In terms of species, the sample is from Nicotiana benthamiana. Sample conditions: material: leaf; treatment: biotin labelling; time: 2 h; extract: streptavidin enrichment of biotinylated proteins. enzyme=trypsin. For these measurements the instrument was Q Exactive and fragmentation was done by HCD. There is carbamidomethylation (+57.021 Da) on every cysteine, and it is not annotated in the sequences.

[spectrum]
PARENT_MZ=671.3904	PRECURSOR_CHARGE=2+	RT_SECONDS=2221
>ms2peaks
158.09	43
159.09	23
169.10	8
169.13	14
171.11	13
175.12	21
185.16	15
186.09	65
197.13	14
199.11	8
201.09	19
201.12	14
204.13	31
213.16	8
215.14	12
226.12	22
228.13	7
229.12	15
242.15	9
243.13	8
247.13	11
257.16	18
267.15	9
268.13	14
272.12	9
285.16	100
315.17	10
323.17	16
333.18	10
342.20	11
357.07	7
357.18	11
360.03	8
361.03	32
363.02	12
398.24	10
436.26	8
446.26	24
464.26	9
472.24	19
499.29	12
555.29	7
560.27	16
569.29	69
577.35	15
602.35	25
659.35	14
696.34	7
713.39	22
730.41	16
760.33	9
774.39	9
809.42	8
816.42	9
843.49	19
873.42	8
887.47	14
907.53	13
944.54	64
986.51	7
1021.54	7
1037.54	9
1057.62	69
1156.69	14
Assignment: NAVITLQGVLEGK
P(correct): 0.99
Chemical formula: C59H104N16O19
Bond coverage: 8 of 12
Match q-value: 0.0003
Fragment annotation: 204.13 y2 | 446.26 y4 | 602.35 y6 | 730.41 y7 | 843.49 y8 | 944.54 y9 | 1057.62 y10 | 1156.69 y11 | 186.09 b2 | 285.16 b3 | 398.24 b4 | 499.29 b5 | 315.17 y3-18 | 713.39 y7-17 | 464.26 y9-17^2+ | 267.15 b3-18 | 268.13 b3-17 | 158.09 a2 | 257.16 a3 | 171.11 int AV | 185.16 int VI-28 | 197.13 int IT-18 | 213.16 int VI | 215.14 int IT | 242.15 int LQ | 243.13 int LE | 342.20 int VLE